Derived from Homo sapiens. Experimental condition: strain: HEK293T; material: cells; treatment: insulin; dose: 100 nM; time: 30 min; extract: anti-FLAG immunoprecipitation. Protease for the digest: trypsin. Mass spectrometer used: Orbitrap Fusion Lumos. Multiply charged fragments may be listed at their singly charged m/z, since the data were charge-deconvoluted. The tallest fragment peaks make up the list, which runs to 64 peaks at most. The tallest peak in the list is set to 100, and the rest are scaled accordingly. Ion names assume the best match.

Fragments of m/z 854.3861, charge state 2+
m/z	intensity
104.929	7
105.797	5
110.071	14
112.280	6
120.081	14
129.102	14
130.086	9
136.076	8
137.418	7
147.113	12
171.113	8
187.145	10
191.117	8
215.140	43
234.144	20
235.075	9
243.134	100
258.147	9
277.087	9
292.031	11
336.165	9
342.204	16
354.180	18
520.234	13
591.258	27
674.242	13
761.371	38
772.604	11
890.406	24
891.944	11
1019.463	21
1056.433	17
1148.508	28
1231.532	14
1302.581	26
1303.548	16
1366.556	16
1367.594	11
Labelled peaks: 147.113: y1, 520.234: y4, 591.258: y5, 761.371: y7, 890.406: y8, 1019.463: y9, 1148.508: y10, 1366.556: y12, 243.134: b2, 342.204: b3, 1303.548: b12, 129.102: y1-H2O, 130.086: y1-NH3, 258.147: y2-H2O, 1231.532: y11-CH4SO, 215.140: a2, 171.113: int(VA), 277.087: int(M[+15.9949]E)
Proposed peptide: LEVAM[+15.9949]EEEGLADEEK
Chance of being right: 99%
Modifications: oxidation on M5 | Calculated monoisotopic mass: 1706.7557 Da | Explained intensity: 64% | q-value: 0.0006 | Protein match: Serine/threonine-protein kinase 38-like (STK38L, Q9Y2H1) | Position in protein: 49-63 | Observed mass: 1706.758 Da | Residues the ladder does not order: L1-E2, A4-M5, G9-L10